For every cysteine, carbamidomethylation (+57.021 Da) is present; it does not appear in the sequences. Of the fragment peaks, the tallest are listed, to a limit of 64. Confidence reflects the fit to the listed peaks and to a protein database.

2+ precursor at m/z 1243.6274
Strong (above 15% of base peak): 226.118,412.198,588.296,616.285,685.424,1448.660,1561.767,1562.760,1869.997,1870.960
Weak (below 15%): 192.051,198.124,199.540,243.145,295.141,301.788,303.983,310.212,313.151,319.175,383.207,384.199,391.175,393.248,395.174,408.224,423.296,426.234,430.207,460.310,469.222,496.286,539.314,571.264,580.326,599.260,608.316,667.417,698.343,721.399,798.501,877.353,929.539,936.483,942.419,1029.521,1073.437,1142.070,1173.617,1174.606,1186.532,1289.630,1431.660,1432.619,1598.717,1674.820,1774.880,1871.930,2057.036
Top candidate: GFPQWPVIICDEDMLPQSLIK, near certain
Elemental formula: C114H176N26O32S2 | Theoretical neutral mass: 2485.2385 Da | Explained intensity: 74% | Bonds covered: 10 of 20 | Protein match: PWWP domain-containing protein (SMACR_04341, A0A8S9A1I4) | Organism: Sordaria macrospora | Neutral mass: 2485.240 Da
What each peak is: int(PQ-CO) = 198.124, int(PQ) = 226.118, int(PQS-H2O) = 295.141, int(PVI) = 310.212, int(PQS) = 313.151, int(WPV) = 383.207, b4-H2O = 412.198, int(PVII) = 423.296, int(LPQS) = 426.234, b4 = 430.207, y4 = 460.310, int(WPVI) = 496.286, int(PQSLI) = 539.314, b5-NH3 = 599.260, int(PQWPV) = 608.316, b5 = 616.285, y6-H2O = 667.417, y6 = 685.424, int(PQWPVI) = 721.399, y7 = 798.501, y8 = 929.539, y10 = 1173.617, y12-NH3 = 1431.660, y12 = 1448.660, y13 = 1561.767, y13 isotope = 1562.760, y14 = 1674.820, y16 = 1870.960, y17 = 2057.036

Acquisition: Sample origin: Sordaria macrospora. Conditions of this sample: strain: R19027 (wild type); genotype: wild type; genome: PRJNA391581; material: mycelium; time: 7 days; medium: BMM liquid medium; method: trypsin digestion, pH 8. Digestion enzyme: trypsin.